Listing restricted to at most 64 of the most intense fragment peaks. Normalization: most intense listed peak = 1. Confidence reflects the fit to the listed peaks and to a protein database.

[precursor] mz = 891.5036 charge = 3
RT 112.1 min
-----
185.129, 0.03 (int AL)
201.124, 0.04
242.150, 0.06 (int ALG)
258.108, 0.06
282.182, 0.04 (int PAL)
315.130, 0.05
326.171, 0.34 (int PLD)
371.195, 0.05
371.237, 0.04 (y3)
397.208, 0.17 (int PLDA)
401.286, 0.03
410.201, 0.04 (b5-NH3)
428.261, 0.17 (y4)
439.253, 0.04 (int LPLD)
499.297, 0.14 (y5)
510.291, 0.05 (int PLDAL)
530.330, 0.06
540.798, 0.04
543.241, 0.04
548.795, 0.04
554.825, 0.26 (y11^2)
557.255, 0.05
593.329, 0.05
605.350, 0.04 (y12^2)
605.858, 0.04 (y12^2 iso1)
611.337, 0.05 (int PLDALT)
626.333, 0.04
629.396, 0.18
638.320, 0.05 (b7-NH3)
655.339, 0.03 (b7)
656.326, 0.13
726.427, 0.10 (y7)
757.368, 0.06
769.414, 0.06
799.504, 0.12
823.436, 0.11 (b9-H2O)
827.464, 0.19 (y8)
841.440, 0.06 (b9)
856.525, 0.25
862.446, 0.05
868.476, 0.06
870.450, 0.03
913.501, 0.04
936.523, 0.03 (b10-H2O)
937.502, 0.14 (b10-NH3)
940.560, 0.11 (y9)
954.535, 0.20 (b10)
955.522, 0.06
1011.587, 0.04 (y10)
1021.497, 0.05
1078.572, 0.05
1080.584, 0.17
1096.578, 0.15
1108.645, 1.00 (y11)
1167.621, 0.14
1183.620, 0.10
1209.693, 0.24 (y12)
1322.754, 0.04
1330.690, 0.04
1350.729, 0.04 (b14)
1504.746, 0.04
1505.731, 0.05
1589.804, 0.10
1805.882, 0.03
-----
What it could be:
1. AALGNEVSVLPLDALTPALTNLAGPVR 99%
Modifications: none
Formula: C119H202N32O37
Precursor error: -0.7 ppm
Matched intensity: 60%
Backbone bonds with an ion: 13 of 26
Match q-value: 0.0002
Protein: Peptidase M24 (Pden_2193, A1B441)
Organism: Paracoccus denitrificans
Precursor neutral mass: 2671.489 Da
Stretches of unproven order: A1-V7, S8-V9, P11-A14, N21-L22, P25-R27

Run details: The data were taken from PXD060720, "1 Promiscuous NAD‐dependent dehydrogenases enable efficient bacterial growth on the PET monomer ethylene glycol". The specimen is from Paracoccus denitrificans SD1. Conditions of this sample: material: cells. Cleaved with trypsin. Data were collected with HCD fragmentation on Orbitrap Exploris 480.